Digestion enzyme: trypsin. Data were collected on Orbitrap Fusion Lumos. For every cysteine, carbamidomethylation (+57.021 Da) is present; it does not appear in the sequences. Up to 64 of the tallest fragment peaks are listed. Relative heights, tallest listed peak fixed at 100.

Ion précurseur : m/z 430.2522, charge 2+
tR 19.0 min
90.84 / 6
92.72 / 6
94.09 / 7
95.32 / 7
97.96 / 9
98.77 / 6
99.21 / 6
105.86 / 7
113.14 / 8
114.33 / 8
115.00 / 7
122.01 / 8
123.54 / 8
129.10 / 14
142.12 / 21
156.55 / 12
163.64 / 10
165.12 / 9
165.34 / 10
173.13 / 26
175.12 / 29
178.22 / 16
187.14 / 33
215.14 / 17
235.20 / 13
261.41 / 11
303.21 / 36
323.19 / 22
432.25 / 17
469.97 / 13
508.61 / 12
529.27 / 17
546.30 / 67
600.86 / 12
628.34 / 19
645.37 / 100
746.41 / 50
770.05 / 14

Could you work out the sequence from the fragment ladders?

Given a precursor m/z of 430.2522 and a charge of 2+, the neutral mass equals 858.490 Da.

We read the y series from the C-terminus, starting from water plus a proton (19.018):
y1 175.12: +156.10 = R
y2 303.21: +128.09 = K
y3 432.25: +129.04 = E
y4 546.30: +114.05 = N
y5 645.37: +99.07 = V
y6 746.41: +101.04 = T
From the final y ion to the full peptide (MH+): 113.09 = L/I

The match is the peptide LTVNEKR. Its calculated mass is 858.492 Da. The steps do not tell L from I, so the letters chosen there are not shown by the ladders.

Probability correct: 0.99
Explained peaks: {"175.12": "y1", "303.21": "y2", "432.25": "y3", "546.30": "y4", "645.37": "y5", "323.19": "y5^2+", "746.41": "y6", "215.14": "b2", "529.27": "y4-17", "628.34": "y5-17", "187.14": "a2"}